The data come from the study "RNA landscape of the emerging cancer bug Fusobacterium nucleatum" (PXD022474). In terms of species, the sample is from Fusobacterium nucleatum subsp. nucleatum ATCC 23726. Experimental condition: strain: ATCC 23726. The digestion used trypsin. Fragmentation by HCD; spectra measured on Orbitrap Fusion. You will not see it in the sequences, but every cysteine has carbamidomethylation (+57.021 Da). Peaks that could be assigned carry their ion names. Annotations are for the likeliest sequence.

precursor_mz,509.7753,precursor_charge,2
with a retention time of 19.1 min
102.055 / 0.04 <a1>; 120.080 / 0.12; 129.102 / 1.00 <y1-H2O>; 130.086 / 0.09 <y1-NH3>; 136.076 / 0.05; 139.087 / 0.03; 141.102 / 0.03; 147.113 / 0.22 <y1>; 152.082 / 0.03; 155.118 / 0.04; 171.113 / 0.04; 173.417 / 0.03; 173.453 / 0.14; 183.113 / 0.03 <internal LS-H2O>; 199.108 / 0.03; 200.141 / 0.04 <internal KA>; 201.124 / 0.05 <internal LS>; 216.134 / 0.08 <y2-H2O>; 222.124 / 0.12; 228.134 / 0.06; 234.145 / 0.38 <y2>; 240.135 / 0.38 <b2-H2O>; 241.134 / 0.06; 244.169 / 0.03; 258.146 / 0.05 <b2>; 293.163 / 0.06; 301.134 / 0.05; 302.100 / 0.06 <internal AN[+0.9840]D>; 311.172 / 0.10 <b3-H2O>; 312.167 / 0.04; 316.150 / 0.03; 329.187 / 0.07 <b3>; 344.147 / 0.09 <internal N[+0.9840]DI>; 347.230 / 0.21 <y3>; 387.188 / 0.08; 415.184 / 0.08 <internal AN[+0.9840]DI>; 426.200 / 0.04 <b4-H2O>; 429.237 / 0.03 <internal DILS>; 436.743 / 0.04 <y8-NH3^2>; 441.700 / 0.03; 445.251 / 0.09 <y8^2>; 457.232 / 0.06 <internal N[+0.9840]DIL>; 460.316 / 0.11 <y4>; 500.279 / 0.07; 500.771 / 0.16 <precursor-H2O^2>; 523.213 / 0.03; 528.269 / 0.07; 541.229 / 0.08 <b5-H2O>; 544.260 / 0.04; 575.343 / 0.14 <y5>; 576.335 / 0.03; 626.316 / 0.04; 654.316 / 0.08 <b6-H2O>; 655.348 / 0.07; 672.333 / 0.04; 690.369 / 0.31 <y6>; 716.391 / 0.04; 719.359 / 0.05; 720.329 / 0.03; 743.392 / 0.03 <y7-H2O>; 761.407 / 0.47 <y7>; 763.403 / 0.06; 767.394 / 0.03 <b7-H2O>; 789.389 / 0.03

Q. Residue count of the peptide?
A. Residue count: 9.

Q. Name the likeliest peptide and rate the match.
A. EKAN[+0.9840]DILSK (0.99)